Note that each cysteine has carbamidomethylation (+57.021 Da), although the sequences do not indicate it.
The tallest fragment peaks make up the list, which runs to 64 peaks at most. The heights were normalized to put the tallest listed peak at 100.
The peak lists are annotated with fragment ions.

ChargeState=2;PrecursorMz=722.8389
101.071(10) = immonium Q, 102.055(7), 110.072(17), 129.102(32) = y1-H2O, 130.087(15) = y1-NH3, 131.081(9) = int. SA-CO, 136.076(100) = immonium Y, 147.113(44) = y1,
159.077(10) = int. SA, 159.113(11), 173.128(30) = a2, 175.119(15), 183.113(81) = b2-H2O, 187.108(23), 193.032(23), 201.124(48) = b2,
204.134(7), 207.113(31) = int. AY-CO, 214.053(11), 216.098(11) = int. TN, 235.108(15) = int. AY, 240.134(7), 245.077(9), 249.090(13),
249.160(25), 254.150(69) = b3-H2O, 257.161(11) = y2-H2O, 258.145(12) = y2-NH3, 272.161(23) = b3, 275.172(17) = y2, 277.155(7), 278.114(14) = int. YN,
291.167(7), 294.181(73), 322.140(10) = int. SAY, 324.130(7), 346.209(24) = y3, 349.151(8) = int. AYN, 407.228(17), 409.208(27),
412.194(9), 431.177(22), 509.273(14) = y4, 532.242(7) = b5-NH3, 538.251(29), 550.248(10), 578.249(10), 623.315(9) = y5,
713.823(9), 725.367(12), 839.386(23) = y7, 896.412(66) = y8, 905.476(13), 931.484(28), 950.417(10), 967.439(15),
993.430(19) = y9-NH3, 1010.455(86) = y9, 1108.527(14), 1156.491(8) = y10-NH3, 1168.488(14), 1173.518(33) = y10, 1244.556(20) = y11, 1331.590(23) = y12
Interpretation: ISAYNGN[Deamidated]TNYAQK [95%] / ISAYNGNTN[Deamidated]YAQK [5%]
Same sequence; the site is what is uncertain.
Mods: deamidation on N7
Precursor error: +0.2 ppm
Bonds covered: 11 of 12
Protein: Immunoglobulin heavy variable 1-18 (IGHV1-18, A0A0C4DH31)
Species: Homo sapiens
Measured neutral mass: 1443.663 Da
Order not shown by the fragments: N7-T8

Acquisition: The material is from Homo sapiens. The sample: material: saliva; clinical group: healthy; fraction: 4. The fragments were produced by HCD.